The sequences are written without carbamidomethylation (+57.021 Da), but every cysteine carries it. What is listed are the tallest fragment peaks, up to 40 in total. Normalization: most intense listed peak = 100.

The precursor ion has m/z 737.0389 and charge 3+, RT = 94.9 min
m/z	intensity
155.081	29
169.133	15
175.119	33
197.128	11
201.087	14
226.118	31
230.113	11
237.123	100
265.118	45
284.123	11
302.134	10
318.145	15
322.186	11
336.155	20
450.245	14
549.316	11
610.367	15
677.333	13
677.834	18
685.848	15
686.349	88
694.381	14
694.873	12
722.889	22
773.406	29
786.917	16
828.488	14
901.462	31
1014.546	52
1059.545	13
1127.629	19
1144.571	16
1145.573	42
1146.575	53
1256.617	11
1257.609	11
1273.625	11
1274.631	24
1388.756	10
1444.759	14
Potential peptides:
  TYAETAGAGPYILQSHVQFR | 99%
Modifications: none | Elemental formula: C100H149N27O30 | Theoretical neutral mass: 2208.0964 Da | Precursor error: -0.7 ppm | Matched intensity: 58% | Bond coverage: 13 of 19 | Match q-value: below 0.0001 | Protein's organism: Ruegeria pomeroyi | Residues the ladder does not order: T1-Y2, E4-A6, G7-A8, P10-Y11, S15-H16
Assigned peaks: a2 (237.12) | y8 (1014.55) | b2 (265.12) | y1 (175.12) | internal AGP (226.12) | y7 (901.46) | y6 (773.41) | internal GP (155.08) | y12²⁺ (722.89) | b3 (336.16) | y9 (1127.63) | y14²⁺ (786.92) | b3-H2O (318.15) | y12 (1444.76) | internal AE (201.09) | y3 (450.25) | y11²⁺ (694.38) | y4 (549.32) | internal TAG (230.11) | y2 (322.19) | internal AET-H2O (284.12) | internal AET (302.13)

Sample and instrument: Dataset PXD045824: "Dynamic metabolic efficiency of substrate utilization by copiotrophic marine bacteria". The study covers Alteromonas macleodii and Ruegeria pomeroyi DSS-3. The sample: strain: DSS-3; material: cells; medium: acetate. Peptides were generated by digestion with trypsin. Instrument | Orbitrap Fusion.